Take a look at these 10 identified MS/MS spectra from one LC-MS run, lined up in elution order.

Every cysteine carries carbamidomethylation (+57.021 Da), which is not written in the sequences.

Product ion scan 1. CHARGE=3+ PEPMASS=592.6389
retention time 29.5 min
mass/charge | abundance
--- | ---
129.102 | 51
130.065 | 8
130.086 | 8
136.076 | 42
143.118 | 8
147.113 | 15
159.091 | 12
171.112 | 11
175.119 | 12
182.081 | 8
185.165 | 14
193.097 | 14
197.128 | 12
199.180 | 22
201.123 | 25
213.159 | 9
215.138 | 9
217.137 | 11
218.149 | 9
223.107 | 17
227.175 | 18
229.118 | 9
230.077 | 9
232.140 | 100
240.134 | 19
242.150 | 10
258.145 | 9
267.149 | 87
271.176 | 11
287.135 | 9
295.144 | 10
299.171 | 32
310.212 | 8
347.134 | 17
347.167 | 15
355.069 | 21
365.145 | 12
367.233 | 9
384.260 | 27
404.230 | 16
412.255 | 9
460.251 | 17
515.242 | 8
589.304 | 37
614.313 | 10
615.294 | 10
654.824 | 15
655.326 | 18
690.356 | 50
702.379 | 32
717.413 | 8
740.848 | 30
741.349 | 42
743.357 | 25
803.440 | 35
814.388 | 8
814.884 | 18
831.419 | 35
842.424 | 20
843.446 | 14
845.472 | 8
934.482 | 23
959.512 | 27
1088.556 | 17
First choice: DLKEEQVMLTGQWAK
Confidence: 0.99
Measured neutral mass: 1774.895 Da
What each peak is:
mz,ion
129.102,y1-18
130.086,y1-17
147.113,y1
159.091,W immonium
201.123,a2
218.149,y2
229.118,b2
287.135,TGQ internal
404.230,y3
515.242,KEEQ internal
589.304,y5
615.294,b5
690.356,y6
743.357,b6
803.440,y7
842.424,b7
934.482,y8

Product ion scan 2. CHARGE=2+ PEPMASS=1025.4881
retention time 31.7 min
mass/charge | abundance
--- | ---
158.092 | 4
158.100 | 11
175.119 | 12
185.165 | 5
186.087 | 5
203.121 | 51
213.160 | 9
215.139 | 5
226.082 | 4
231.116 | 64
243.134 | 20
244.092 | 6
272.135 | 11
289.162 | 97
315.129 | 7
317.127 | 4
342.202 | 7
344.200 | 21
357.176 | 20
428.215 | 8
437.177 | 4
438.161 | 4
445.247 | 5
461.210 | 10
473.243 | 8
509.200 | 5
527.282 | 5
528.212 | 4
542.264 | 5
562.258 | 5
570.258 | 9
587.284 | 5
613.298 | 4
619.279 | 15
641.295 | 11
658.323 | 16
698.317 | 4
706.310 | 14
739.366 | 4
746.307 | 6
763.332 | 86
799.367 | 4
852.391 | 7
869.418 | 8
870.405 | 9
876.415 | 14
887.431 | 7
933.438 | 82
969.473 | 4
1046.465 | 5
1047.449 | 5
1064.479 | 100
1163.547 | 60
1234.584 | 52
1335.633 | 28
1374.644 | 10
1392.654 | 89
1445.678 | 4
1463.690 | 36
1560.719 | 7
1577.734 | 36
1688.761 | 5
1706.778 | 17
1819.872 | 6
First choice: MVLENAGTAVMGIGSGTGDNR
Confidence: 0.99
Measured neutral mass: 2048.962 Da
What each peak is:
mz,ion
158.092,y1-17
175.119,y1
185.165,VL-28 internal
186.087,NA internal
203.121,a2
213.160,VL internal
215.139,LE-28 internal
226.082,EN-18 internal
231.116,b2
243.134,LE internal
244.092,EN internal
272.135,y2-17
289.162,y2
315.129,ENA internal
342.202,VLE internal
344.200,b3
357.176,LEN internal
428.215,LENA internal
445.247,a4
461.210,y4
473.243,b4
562.258,y5
570.258,b5-17
587.284,b5
619.279,y6
641.295,b6-17
658.323,b6
698.317,b7-17
706.310,y7
746.307,y8-17
763.332,y8
799.367,b8-17
869.418,b9-18
870.405,b9-17
876.415,y9
887.431,b9
933.438,y10
969.473,b10-17
1046.465,y11-18
1047.449,y11-17
1064.479,y11
1163.547,y12
1234.584,y13
1335.633,y14
1374.644,y15-18
1392.654,y15
1445.678,y16-18
1463.690,y16
1560.719,y17-17
1577.734,y17
1688.761,y18-18
1706.778,y18
1819.872,y19

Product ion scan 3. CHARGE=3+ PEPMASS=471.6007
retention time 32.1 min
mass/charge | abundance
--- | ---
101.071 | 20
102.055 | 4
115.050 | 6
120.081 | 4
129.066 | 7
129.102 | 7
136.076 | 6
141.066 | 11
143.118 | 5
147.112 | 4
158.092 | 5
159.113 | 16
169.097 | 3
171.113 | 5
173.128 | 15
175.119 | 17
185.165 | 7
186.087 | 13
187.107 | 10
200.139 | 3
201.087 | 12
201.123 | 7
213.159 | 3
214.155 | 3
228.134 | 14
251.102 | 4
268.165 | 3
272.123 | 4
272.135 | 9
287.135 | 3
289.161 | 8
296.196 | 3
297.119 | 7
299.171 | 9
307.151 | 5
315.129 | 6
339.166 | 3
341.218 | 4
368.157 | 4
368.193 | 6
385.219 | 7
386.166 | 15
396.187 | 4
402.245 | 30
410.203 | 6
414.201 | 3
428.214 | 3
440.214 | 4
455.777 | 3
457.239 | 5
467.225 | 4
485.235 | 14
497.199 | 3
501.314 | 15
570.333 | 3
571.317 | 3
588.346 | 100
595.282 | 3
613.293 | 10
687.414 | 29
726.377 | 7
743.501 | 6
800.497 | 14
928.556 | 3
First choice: GGAEAVQLVSVLNR
Confidence: 0.99
Measured neutral mass: 1411.780 Da
What each peak is:
mz,ion
101.071,Q immonium
102.055,E immonium
115.050,b2
129.066,GA internal
143.118,AV-28 internal
158.092,a3
159.113,VS-28 internal
169.097,VS-18 internal
171.113,AV internal
175.119,y1
185.165,LV-28 internal
186.087,b3
187.107,VS internal
200.139,VQ-28 internal
201.087,AE internal
213.159,LV internal
228.134,VQ internal
272.123,AEA internal
272.135,y2-17
287.135,a4
289.161,y2
297.119,b4-18
299.171,AVQ internal
315.129,b4
341.218,VQL internal
368.157,b5-18
385.219,y3-17
386.166,b5
402.245,y3
428.214,EAVQ internal
455.777,y8-18^2
457.239,a6
467.225,b6-18
485.235,b6
501.314,y4
570.333,y5-18
571.317,y5-17
588.346,y5
595.282,b7-18
613.293,b7
687.414,y6
726.377,b8
800.497,y7
928.556,y8

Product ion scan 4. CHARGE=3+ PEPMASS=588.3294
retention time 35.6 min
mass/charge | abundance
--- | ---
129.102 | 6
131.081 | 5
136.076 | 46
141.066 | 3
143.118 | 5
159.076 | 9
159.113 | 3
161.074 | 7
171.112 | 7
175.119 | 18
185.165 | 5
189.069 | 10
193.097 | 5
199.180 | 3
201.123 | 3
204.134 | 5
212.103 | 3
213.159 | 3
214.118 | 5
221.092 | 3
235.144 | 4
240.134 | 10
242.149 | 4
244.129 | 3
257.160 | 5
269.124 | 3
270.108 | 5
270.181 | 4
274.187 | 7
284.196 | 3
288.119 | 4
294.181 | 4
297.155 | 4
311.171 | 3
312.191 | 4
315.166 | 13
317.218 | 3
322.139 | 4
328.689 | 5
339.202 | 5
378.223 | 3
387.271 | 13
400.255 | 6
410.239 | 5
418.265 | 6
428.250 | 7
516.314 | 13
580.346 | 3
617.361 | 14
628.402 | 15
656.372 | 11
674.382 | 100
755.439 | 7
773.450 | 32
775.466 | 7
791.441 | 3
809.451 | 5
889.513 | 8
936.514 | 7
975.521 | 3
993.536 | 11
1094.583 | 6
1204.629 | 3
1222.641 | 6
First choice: ASVGIIGATGYVGTEIVR
Confidence: 0.99
Measured neutral mass: 1761.966 Da
What each peak is:
mz,ion
131.081,a2
136.076,Y immonium
141.066,b2-18
143.118,GI-28 internal
159.076,b2
171.112,GI internal
175.119,y1
185.165,IV-28 internal
193.097,GY-28 internal
213.159,IV internal
221.092,GY internal
240.134,b3-18
242.149,IGA internal
244.129,SVG internal
257.160,y2-17
270.108,GTE-18 internal
270.181,VGI internal
274.187,y2
284.196,GII internal
288.119,GTE internal
297.155,b4-18
315.166,b4
322.139,TGY internal
328.689,y6-18^2
378.223,y7-18^2
387.271,y3
400.255,a5
410.239,b5-18
428.250,b5
516.314,y4
580.346,b7-18
617.361,y5
656.372,y6-18
674.382,y6
755.439,y7-18
773.450,y7
809.451,b10-18
936.514,y8
975.521,y9-18
993.536,y9
1094.583,y10
1204.629,y12-18
1222.641,y12

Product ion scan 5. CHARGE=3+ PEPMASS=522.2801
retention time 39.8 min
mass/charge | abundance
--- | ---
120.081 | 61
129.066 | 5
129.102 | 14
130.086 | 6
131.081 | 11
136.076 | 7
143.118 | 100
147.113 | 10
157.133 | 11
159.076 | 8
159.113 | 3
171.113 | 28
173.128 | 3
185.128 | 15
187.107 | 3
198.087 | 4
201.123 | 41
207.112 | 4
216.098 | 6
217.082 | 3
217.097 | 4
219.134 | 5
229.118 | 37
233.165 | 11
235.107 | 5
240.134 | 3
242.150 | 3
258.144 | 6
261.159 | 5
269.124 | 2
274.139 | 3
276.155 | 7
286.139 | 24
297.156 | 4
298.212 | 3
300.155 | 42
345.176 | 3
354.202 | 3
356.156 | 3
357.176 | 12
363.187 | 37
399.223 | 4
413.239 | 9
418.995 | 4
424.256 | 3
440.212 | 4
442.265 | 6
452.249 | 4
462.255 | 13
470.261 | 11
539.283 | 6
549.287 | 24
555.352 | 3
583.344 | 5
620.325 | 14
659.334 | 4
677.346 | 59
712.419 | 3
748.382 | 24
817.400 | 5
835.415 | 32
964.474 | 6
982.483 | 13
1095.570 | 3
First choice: GIDIALFSAGASVSEK
Confidence: 0.99
Measured neutral mass: 1563.818 Da
What each peak is:
mz,ion
120.081,F immonium
129.066,AG internal
129.102,y1-18
130.086,y1-17
131.081,SA-28 internal
143.118,a2
147.113,y1
157.133,IA-28 internal
159.076,SA internal
159.113,SV-28 internal
171.113,b2
185.128,IA internal
187.107,SV internal
198.087,SAG-18 internal
201.123,ID-28 internal
207.112,FS-28 internal
216.098,SAG internal
217.082,SE internal
217.097,FS-18 internal
229.118,ID internal
233.165,LF-28 internal
235.107,FS internal
258.144,a3
261.159,LF internal
274.139,SVS internal
276.155,y2
286.139,b3
298.212,IAL internal
300.155,DIA internal
345.176,y3-18
363.187,y3
399.223,b4
413.239,IDIA internal
442.265,a5
452.249,b5-18
462.255,y4
470.261,b5
539.283,y11-18^2
549.287,y5
555.352,a6
583.344,b6
620.325,y6
659.334,y7-18
677.346,y7
748.382,y8
817.400,y9-18
835.415,y9
964.474,y10-18
982.483,y10
1095.570,y11

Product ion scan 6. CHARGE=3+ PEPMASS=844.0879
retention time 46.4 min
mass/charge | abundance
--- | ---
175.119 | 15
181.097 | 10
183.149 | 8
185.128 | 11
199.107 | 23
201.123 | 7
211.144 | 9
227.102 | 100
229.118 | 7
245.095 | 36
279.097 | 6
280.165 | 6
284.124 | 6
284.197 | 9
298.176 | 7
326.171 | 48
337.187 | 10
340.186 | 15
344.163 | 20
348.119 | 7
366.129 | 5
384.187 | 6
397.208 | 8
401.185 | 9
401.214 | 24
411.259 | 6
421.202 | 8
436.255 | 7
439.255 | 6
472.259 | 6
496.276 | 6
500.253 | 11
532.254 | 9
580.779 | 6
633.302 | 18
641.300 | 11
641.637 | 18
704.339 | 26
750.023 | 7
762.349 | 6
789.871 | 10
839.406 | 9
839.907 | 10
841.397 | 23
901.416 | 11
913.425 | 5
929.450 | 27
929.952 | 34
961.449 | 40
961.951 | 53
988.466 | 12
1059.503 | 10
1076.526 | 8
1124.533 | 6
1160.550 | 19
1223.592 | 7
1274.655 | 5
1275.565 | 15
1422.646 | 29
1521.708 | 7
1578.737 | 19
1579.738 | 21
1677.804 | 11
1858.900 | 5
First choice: AVLPEVPM[Oxidation]VGVFDTAFHATMPER
Confidence: 0.99
Measured neutral mass: 2529.242 Da
What each peak is:
mz,ion
175.119,y1
284.197,b3
326.171,PEV internal
340.186,LPE internal
344.163,y6-17^2
384.187,y3-17
401.185,PM[Oxidation]VG internal
401.214,y3
421.202,y7^2
439.255,VLPE internal
500.253,PM[Oxidation]VGV internal
532.254,y4
580.779,y10^2
633.302,y5
704.339,y6
789.871,y14^2
839.406,y15^2
839.907,y15^2 isotope
841.397,y7
929.450,y17-64^2
929.952,y17-64^2 isotope
961.449,y17^2
961.951,y17^2 isotope
988.466,y8
1059.503,y9
1160.550,y10
1422.646,y12
1521.708,y13
1578.737,y14
1579.738,y14 isotope
1677.804,y15

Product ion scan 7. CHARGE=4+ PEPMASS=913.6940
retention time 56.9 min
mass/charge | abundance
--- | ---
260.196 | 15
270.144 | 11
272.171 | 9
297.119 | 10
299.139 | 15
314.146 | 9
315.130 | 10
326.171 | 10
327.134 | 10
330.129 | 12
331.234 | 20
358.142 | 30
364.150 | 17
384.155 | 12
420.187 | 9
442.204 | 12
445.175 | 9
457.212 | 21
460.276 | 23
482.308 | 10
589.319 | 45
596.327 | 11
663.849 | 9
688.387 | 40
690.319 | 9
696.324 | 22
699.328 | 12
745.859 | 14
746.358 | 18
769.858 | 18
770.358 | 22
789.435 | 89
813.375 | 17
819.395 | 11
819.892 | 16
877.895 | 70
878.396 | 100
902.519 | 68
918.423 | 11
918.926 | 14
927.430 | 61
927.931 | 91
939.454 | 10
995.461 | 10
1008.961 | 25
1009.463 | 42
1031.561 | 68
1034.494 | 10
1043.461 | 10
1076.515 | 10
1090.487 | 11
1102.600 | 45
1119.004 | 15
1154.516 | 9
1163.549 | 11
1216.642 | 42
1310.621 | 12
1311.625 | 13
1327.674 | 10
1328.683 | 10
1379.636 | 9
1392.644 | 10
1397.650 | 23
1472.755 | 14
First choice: SEFPDIHLHSFSPMEVYYGAQNAELTVEEALK
Confidence: 0.90
Measured neutral mass: 3650.747 Da
What each peak is:
mz,ion
260.196,y2
297.119,NAE-18 internal
299.139,YY-28 internal
314.146,AQN internal
315.130,NAE internal
326.171,PDI internal
327.134,YY internal
330.129,EEA internal
331.234,y3
358.142,PME internal
364.150,b3
384.155,YYG internal
420.187,YGAQ internal
445.175,SPME internal
457.212,PMEV internal
460.276,y4
589.319,y5
663.849,y12-18^2
688.387,y6
690.319,b12-18^2
699.328,b12^2
789.435,y7
813.375,b14^2
877.895,b15^2
878.396,b15^2 isotope
902.519,y8
918.423,b16-18^2
918.926,b16-18^2 isotope
927.430,b16^2
927.931,b16^2 isotope
939.454,b8
1008.961,b17^2
1009.463,b17^2 isotope
1031.561,y9
1076.515,b9
1090.487,b18^2
1102.600,y10
1119.004,b19^2
1154.516,b20^2
1163.549,b10
1216.642,y11
1310.621,b11
1311.625,b11 isotope
1327.674,y12-17
1328.683,y12-17 isotope
1379.636,b12-18
1397.650,b12
1472.755,y14

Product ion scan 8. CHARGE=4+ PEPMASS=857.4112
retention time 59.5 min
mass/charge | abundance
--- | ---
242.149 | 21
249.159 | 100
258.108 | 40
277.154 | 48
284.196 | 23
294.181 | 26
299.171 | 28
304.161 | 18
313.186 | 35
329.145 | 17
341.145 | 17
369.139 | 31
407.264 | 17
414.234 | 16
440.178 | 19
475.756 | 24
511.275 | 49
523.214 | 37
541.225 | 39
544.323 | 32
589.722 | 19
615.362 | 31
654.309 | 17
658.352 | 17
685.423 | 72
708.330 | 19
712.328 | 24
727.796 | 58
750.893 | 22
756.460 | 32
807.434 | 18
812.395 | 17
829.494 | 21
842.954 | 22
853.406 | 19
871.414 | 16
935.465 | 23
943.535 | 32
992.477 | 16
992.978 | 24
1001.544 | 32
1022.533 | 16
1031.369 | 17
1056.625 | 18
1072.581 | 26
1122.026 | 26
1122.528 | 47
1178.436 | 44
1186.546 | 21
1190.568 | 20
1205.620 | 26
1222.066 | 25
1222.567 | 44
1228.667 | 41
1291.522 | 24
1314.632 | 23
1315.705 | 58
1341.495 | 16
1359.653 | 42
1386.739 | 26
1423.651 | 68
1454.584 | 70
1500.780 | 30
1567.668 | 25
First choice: EGAEATIQALAEGAMDFVAKPENIFDM[Oxidation]KEER
Confidence: 0.90
Measured neutral mass: 3425.616 Da
What each peak is:
mz,ion
258.108,b3
304.161,y2
313.186,IQA internal
329.145,GAEA internal
341.145,PEN internal
369.139,b4-18
414.234,ATIQ internal
440.178,b5-18
541.225,b6-18
654.309,b7-18
708.330,y5
712.328,y11^2
853.406,b9-18
871.414,b9
992.477,y16^2
992.978,y16^2 isotope
1122.026,y19^2
1122.528,y19^2 isotope
1186.546,y20^2
1222.066,y21^2
1222.567,y21^2 isotope
1359.653,y11-64
1423.651,y11

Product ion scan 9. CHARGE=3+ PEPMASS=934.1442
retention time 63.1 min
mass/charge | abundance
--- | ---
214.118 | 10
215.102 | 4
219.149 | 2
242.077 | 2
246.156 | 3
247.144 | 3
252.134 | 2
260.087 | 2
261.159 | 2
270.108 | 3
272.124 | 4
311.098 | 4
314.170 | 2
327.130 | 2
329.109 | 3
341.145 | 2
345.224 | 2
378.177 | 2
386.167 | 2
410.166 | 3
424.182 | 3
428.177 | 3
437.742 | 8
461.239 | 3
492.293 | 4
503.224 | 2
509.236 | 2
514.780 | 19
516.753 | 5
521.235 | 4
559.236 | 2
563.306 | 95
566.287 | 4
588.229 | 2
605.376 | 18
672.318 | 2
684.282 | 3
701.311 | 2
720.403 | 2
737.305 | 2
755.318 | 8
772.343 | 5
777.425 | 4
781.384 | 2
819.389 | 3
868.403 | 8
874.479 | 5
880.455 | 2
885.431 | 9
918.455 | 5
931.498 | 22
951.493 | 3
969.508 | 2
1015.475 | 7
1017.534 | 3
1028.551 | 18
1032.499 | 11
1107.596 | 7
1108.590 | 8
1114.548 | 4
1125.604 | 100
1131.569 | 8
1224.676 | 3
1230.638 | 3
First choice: NVGDSDLALFVVDGSSVPPGPGDIFVAR
Confidence: 0.99
Measured neutral mass: 2799.411 Da
What each peak is:
mz,ion
214.118,b2
215.102,VD internal
219.149,FV-28 internal
242.077,GDS-18 internal
246.156,y2
247.144,FV internal
252.134,PPG internal
260.087,GDS internal
261.159,LF internal
270.108,PGD internal
272.124,VGD internal
314.170,VVD internal
327.130,GPGD internal
345.224,y3
386.167,b4
424.182,PGPGD internal
437.742,y8^2
461.239,FVVD internal
492.293,y4
514.780,y10^2
521.235,PPGPGD internal
563.306,y11^2
588.229,b6
605.376,y5
684.282,b7-17
701.311,b7
720.403,y6
755.318,b8-17
772.343,b8
777.425,y7
868.403,b9-17
874.479,y8
885.431,b9
931.498,y9
1015.475,b10-17
1028.551,y10
1032.499,b10
1107.596,y11-18
1108.590,y11-18 isotope
1114.548,b11-17
1125.604,y11
1131.569,b11
1224.676,y12
1230.638,b12

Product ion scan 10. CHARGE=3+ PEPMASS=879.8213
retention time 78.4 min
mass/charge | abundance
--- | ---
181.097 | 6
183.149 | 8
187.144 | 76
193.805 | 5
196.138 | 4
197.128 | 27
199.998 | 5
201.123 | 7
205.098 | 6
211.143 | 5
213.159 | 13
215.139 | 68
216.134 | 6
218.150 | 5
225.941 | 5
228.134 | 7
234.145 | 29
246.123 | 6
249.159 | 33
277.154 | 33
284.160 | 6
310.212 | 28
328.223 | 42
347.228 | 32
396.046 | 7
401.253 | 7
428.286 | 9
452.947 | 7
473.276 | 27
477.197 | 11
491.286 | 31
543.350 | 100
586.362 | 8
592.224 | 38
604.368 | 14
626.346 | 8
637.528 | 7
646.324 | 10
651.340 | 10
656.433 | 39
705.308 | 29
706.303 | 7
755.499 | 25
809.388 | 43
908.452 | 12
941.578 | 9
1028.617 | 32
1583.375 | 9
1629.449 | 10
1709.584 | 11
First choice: TILYLPTYDDLSTLSWVLPVLSK
Confidence: 0.99
Measured neutral mass: 2636.442 Da
What each peak is:
mz,ion
183.149,LP-28 internal
187.144,a2
197.128,b2-18
201.123,LS internal
211.143,LP internal
213.159,VL internal
215.139,b2
216.134,y2-18
234.145,y2
249.159,LY-28 internal
277.154,LY internal
310.212,b3-18
328.223,b3
347.228,y3
428.286,y4-18
473.276,b4-18
477.197,PTYD internal
491.286,b4
543.350,y5
586.362,b5-18
592.224,PTYDD internal
604.368,b5
656.433,y6
705.308,PTYDDL internal
755.499,y7
941.578,y8
1028.617,y9

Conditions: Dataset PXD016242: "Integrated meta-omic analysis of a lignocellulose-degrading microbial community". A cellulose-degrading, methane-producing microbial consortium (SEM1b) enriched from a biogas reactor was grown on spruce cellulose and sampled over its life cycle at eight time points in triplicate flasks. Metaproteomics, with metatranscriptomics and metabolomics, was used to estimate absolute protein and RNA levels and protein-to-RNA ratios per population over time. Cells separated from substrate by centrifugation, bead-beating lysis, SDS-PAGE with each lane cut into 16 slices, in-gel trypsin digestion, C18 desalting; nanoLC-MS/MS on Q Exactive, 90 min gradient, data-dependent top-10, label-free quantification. Sample details: organism: SEM1b microbial consortium (Ruminiclostridium thermocellum, Coprothermobacter proteolyticus, Methanothermobacter thermautotrophicus and others); material: cells from culture; medium: spruce cellulose medium; time: 13 h. Digestion of the proteins employed trypsin. Instrument: Q Exactive, HCD.